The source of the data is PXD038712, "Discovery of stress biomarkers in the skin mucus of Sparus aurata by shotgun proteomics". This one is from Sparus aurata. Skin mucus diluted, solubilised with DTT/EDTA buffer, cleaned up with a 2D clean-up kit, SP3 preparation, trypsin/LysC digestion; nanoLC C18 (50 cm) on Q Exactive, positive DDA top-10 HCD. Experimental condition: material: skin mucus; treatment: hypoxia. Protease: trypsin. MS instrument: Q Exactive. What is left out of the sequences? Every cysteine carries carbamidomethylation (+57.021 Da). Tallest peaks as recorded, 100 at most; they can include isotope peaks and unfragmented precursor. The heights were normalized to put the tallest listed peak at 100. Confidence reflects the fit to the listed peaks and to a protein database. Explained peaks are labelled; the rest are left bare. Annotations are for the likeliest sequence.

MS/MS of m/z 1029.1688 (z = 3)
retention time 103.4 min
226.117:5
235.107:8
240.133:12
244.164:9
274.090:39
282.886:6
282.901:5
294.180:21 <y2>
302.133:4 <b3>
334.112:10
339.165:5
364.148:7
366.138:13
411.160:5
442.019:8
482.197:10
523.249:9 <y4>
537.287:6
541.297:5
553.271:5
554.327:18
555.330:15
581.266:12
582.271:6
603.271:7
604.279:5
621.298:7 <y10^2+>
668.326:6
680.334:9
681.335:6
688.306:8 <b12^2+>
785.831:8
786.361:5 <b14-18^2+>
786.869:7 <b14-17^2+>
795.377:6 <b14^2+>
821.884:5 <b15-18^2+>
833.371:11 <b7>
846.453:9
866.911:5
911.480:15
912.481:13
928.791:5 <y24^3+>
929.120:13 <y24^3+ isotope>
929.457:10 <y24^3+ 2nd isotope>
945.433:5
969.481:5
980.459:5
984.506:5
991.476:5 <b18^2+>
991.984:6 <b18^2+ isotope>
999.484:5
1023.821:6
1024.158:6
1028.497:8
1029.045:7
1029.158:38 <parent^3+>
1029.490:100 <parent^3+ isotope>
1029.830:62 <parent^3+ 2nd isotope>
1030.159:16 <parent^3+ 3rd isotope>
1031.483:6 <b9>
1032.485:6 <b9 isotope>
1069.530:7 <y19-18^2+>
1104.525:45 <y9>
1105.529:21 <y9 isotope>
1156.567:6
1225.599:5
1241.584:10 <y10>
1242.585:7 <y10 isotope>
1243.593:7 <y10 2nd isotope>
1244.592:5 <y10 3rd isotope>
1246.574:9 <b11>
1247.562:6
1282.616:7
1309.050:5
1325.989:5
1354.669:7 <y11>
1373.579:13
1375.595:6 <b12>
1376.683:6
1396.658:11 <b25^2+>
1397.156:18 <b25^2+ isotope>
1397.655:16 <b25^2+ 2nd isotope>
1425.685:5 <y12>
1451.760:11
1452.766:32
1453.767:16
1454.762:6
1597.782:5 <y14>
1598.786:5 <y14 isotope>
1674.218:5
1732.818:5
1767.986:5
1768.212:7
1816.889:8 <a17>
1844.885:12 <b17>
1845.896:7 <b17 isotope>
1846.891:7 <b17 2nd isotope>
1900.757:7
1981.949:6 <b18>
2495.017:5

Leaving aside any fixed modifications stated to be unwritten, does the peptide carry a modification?
Modifications to report: none.

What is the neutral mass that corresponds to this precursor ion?
3084.485 Da, the result of (m/z minus 1.00728) times 3.

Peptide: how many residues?
27 residues.

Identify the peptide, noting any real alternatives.
SVDYPRDPTTNEITAAIHPQLQDNDFK (confidence 0.99)